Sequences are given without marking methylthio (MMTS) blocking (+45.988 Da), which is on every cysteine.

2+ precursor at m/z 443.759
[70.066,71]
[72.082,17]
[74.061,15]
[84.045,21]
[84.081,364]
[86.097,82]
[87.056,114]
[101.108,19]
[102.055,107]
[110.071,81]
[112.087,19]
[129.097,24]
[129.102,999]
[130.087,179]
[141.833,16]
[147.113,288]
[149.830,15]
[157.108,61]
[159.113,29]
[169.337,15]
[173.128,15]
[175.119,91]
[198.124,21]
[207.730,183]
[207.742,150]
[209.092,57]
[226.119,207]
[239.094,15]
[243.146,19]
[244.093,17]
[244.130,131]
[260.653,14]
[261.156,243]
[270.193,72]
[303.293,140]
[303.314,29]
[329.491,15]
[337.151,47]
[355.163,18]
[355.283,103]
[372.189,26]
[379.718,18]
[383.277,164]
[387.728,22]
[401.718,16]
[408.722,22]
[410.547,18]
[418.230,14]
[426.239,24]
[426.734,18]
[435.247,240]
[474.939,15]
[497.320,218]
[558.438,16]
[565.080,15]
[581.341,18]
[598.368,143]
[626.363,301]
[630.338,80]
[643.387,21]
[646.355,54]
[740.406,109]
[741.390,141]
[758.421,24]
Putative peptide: RLINENK (secure, 98%)
Formula: C37H67N13O12
Calculated mass: 885.5032 Da
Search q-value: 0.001
Taxon: Mus musculus
Neutral mass: 885.503 Da
Annotation: 84.045 immonium E-H2O, 84.081 immonium K-NH3, 86.097 immonium L/I, 87.056 immonium N, 101.108 immonium K, 102.055 immonium E, 112.087 immonium R-NH3, 129.102 y1-H2O, 130.087 y1-NH3, 147.113 y1, 243.146 y2-H2O, 244.130 y2-NH3, 261.156 y2, 270.193 b2, 355.283 a3, 372.189 y3-H2O, 383.277 b3, 435.247 precursor-NH3^2+, 497.320 b4, 598.368 a5, 626.363 b5, 740.406 b6

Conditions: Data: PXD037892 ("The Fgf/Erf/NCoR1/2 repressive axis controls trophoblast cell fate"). The biological source of the sample is Mus musculus. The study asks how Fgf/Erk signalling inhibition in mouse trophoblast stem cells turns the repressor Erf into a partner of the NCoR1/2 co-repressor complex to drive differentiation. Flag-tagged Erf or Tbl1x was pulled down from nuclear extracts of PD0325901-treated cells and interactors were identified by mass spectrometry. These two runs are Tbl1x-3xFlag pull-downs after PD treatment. Sample conditions: strain: TSGFP trophoblast stem cell line; material: trophoblast stem cells; genotype: Tbl1x-3xFlag overexpression; treatment: PD0325901; dose: 3 µM; extract: anti-FLAG co-immunoprecipitation of nuclear extract, on-bead digest; method: Q Exactive HF. Protease: trypsin. Fragmentation method: HCD.